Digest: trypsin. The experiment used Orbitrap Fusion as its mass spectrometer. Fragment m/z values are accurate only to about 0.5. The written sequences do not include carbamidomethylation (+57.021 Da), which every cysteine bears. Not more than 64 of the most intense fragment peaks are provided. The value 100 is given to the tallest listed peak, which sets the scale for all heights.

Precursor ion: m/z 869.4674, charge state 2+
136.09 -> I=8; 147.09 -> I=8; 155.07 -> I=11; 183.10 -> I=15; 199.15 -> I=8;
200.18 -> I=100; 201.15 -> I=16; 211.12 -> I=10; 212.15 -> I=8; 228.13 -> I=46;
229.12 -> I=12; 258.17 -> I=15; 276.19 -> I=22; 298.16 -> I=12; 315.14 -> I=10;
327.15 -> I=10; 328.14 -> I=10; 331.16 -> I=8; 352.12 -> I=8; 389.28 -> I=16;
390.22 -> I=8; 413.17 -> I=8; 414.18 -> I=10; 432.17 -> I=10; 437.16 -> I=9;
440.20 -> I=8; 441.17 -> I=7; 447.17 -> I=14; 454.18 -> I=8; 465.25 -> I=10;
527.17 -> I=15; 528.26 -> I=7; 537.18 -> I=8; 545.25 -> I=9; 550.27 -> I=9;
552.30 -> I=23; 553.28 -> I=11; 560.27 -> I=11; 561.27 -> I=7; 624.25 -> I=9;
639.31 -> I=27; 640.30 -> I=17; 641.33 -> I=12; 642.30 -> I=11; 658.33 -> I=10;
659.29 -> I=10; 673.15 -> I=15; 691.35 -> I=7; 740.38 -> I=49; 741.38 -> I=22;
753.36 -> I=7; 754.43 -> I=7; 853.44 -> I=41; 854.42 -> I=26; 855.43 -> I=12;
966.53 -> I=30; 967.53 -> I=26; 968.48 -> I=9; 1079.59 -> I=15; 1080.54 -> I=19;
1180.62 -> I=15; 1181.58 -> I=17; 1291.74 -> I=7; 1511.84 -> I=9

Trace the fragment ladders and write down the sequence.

At charge 2+, a precursor m/z of 869.4674 gives a neutral mass of 1736.920 Da.

y fragments, read from the C-terminus, starting with one water and one proton (19.018):
y1 147.09: +128.07 = K/Q
y2 276.19: +129.10 = E
y3 389.28: +113.09 = L/I
y4 552.30: +163.02 = Y
y5 639.31: +87.01 = S
y6 740.38: +101.07 = T
y7 853.44: +113.06 = L/I
y8 966.53: +113.09 = L/I
y9 1079.59: +113.06 = L/I
y10 1180.62: +101.03 = T
Subtract the last y ion from the whole peptide (MH+): 557.31 = a stretch of undetermined residues

b ladder, starting at 1.007 for a proton, read from the N-terminus:
b2 228.13: +227.12 = a gap consistent with A + R, or K/Q + V, or L/I + N
b3 315.14: +87.01 = S
b(n) 659.29: +344.15 = a stretch of undetermined residues

Joining the ladders at b 315.14 and y 1180.62: 243.17 = a gap consistent with D + K/Q, or E + N, or G + W, or R + S

Combined: [227.12 Da]S[243.17 Da]TLLLTSYLE(K/Q). These steps give only the mass of each gap. Mass does not tell L from I, so L stands for either.

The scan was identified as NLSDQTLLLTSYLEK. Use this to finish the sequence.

227.12 = NL (calculated 227.127)
243.17 = DQ (calculated 243.086)
The peptide's calculated mass is 1736.920 Da.

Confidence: 99%
Peak assignments: 147.09 -> y1, 276.19 -> y2, 389.28 -> y3, 552.30 -> y4, 639.31 -> y5, 740.38 -> y6, 853.44 -> y7, 966.53 -> y8, 1079.59 -> y9, 1180.62 -> y10, 228.13 -> b2, 315.14 -> b3, 659.29 -> b6, 258.17 -> y2-H2O, 1291.74 -> y11-NH3, 211.12 -> b2-NH3, 298.16 -> b3-NH3, 413.17 -> b4-NH3, 200.18 -> a2, 136.09 -> imm. Y, 553.28 -> y4 M+1, 741.38 -> y6 M+1, 854.42 -> y7 M+1